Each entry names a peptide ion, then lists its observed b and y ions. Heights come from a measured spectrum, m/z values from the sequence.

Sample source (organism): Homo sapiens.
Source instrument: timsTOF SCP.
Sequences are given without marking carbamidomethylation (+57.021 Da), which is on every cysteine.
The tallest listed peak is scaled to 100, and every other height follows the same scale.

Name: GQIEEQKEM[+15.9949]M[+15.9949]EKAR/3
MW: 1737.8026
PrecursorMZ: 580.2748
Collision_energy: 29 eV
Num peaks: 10
374.25 38 y3
428.21 78 b4
503.29 33 y4
557.26 28 b5
591.78 14 y9(2+)
650.33 62 y5
656.31 54 y10(2+)
720.83 100 y11(2+)
777.37 47 y12(2+)
797.36 21 y6

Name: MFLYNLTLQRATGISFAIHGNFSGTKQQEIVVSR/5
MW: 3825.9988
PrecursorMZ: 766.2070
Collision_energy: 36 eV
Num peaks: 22
262.15 52 y2
279.12 100 b2
361.22 70 y3
392.20 51 b3
415.74 37 y7(2+)
460.29 30 y4
543.82 55 y9(2+)
555.26 25 b4
573.37 43 y5
666.37 25 y12(2+)
669.31 43 b5
702.41 42 y6
726.89 27 b12(2+)
739.90 31 y13(2+)
825.43 43 y15(2+)
830.47 56 y7
855.46 40 b15(2+)
893.96 23 y16(2+)
950.51 27 y17(2+)
958.53 28 y8
1059.56 14 y19(2+)
1086.63 18 y9

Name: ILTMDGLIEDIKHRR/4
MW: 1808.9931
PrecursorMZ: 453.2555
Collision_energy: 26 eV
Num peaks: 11
298.69 36 y4(2+)
328.22 41 b3
331.22 62 y2
412.75 44 y6(2+)
468.28 78 y3
477.27 100 y7(2+)
533.81 40 y8(2+)
596.37 21 y4
618.86 62 y10(2+)
676.38 61 y11(2+)
741.90 58 y12(2+)

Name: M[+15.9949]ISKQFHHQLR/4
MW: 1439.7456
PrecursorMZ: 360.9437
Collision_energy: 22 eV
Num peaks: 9
277.16 96 y4(2+)
288.20 65 y2
345.69 71 y5(2+)
348.16 78 b3
416.26 87 y3
419.23 95 y6(2+)
483.26 100 y7(2+)
553.32 97 y4
690.38 59 y5

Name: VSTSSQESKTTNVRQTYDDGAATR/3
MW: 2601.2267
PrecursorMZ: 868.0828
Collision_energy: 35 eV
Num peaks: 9
475.26 51 y5
590.29 100 y6
784.38 72 y14(2+)
806.35 58 b8
834.90 98 y15(2+)
934.45 46 b9
942.46 46 y17(2+)
1006.99 63 y18(2+)
1071.01 75 y19(2+)

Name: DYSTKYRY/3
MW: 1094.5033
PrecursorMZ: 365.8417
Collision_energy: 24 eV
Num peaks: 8
315.17 48 y4(2+)
338.18 100 y2
409.21 74 y6(2+)
490.75 12 y7(2+)
501.25 61 y3
629.34 56 y4
730.39 36 y5
817.42 63 y6

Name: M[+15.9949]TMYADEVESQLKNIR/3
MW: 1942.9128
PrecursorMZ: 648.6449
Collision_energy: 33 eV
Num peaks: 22
249.09 34 b2
322.22 73 y5(2+)
380.13 69 b3
402.25 67 y3
429.76 100 y7(2+)
494.28 84 y8(2+)
530.34 60 y4
543.19 55 b4
543.82 60 y9(2+)
614.23 70 b5
643.42 67 y5
665.85 72 y11(2+)
701.37 93 y12(2+)
771.48 70 y6
782.90 75 y13(2+)
848.42 47 y14(2+)
858.30 13 b7
858.52 49 y7
957.37 66 b8
987.56 73 y8
1086.63 70 y9
1330.70 29 y11

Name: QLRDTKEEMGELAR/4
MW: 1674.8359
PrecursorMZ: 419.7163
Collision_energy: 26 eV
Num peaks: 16
246.16 100 y2
273.16 19 y5(2+)
307.67 79 b5(2+)
359.24 86 y3
371.71 53 b6(2+)
398.25 26 b3
436.24 65 b7(2+)
488.28 12 y4
513.28 47 b4
545.30 97 y5
566.28 46 b9(2+)
582.29 90 y10(2+)
614.33 48 b5
676.34 42 y6
805.39 33 y7
934.43 42 y8

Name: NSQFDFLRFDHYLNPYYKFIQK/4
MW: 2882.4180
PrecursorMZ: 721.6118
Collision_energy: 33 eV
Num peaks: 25
202.08 90 b2
275.17 64 y2
330.14 70 b3
388.26 63 y3
413.74 84 y6(2+)
495.28 55 y7(2+)
535.32 65 y4
543.80 93 y8(2+)
592.24 48 b5
600.82 76 y9(2+)
657.37 74 y10(2+)
663.42 100 y5
704.33 61 b11(2+)
738.90 46 y11(2+)
785.86 51 b12(2+)
826.48 98 y6
842.40 65 b13(2+)
899.42 24 b14(2+)
938.48 39 y14(2+)
947.95 49 b15(2+)
989.55 28 y7
1086.60 28 y8
1111.01 42 b17(2+)
1200.64 79 y9
1270.59 35 b10

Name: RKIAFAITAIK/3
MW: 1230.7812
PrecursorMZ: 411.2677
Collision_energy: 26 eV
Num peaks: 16
235.17 72 b4(2+)
260.20 9 y2
285.20 53 b2
331.23 54 y3
398.29 60 b3
400.76 94 b7(2+)
432.28 100 y4
451.28 58 b8(2+)
469.32 43 b4
545.37 49 y5
616.39 78 b5
616.40 41 y6
687.43 35 b6
763.47 22 y7
800.51 23 b7
834.51 41 y8

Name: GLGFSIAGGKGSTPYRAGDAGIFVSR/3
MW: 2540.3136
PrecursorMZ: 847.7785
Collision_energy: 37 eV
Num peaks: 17
228.13 36 b3
361.22 57 y3
462.23 55 b5
574.81 47 y11(2+)
575.32 72 b6
621.37 14 y5
646.36 40 b7
704.87 74 y13(2+)
749.43 58 y7
798.91 65 y15(2+)
827.42 43 y16(2+)
932.47 40 b20(2+)
948.49 100 y19(2+)
984.01 37 y20(2+)
1032.55 49 b12
1040.55 18 y21(2+)
1084.07 41 y22(2+)

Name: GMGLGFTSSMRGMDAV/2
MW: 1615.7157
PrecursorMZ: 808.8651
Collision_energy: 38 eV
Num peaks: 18
246.09 91 b3
359.17 100 b4
416.20 58 b5
435.19 34 y4
563.26 65 b6
648.31 46 y6
664.31 9 b7
751.34 56 b8
779.35 55 y7
838.38 33 b9
866.39 34 y8
953.42 83 y9
969.42 69 b10
1054.47 18 y10
1125.52 7 b11
1182.54 33 b12
1201.53 21 y11
1258.56 17 y12